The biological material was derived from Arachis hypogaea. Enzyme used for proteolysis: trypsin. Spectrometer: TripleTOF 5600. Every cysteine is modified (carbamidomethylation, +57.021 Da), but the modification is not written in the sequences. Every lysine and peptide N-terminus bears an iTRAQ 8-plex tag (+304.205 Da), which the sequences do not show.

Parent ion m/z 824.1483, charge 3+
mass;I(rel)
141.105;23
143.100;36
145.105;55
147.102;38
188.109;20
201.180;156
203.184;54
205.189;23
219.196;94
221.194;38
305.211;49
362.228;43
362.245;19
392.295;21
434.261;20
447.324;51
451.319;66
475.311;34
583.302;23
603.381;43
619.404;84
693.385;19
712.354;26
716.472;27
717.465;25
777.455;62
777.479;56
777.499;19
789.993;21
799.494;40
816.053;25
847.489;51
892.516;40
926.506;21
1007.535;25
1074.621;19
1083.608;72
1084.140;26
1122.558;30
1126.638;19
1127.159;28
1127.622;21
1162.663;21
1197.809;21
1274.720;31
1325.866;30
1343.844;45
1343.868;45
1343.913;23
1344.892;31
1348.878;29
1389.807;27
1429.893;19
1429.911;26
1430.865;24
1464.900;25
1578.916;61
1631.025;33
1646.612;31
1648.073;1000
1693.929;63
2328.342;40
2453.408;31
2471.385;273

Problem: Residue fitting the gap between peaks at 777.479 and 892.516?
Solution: Spacing 115.037 -> asparagine (N) with deamidation, residue mass 115.027.

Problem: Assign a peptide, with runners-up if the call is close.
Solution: GIQLTKVDDN[Deamidated]GTPAK 0.99

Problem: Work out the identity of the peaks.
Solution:
451.32,y1
619.40,y3
777.48,y5
892.52,y6
1007.54,y7
1122.56,y8
362.23,b1
475.31,b2
603.38,b3
716.47,b4
1348.88,b7
1578.92,b9
1693.93,b10
847.49,b10(2+)
926.51,b12(2+)
799.49,b5-18
447.32,a2
305.21,tag ion

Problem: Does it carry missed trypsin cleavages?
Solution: missed=1; after K6.

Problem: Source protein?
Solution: Alpha-methyl-mannoside-specific lectin (Q70DJ5), residues 58 to 72 (not unique: other genes encoding it, 6).

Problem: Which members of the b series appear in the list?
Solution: b1, b2, b3, b4, b7, b9, b10 and b12.

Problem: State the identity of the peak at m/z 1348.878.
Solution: The signal at m/z 1348.878 is annotated b7: the first 7 residues (GIQLTKV), charge 1+.